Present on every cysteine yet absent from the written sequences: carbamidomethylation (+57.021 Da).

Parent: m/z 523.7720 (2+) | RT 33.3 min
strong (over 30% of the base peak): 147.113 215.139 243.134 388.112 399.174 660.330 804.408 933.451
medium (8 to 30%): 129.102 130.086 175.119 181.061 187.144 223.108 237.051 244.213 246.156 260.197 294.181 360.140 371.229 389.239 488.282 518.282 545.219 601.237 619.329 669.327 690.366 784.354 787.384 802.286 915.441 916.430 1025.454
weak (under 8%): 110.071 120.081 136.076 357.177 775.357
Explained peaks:
129.102  y(1)-H2O+
130.086  y(1)-NH3+
147.113  y(1)+
215.139  a(2)+
243.134  b(2)+
260.197  y(2)+
357.177  b(3)+
360.140  int TEE
371.229  y(3)-H2O+
389.239  y(3)+
518.282  y(4)+
619.329  y(5)+
690.366  y(6)+
787.384  y(7)-NH3+
804.408  y(7)+
915.441  y(8)-H2O+
916.430  y(8)-NH3+
933.451  y(8)+
Rank 1: LENATEEIK, probability 99%
Elemental formula: C44H75N11O18
Theoretical neutral mass: 1045.5292 Da
Matched intensity: 63%
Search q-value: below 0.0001
Organism: Entamoeba histolytica
Neutral mass: 1045.529 Da
Residues whose order the peaks leave open: none

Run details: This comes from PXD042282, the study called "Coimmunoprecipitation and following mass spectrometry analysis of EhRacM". Sample origin: Entamoeba histolytica HM-1:IMSS. Proteolytic enzyme: trypsin. Data acquired on Orbitrap Fusion Lumos.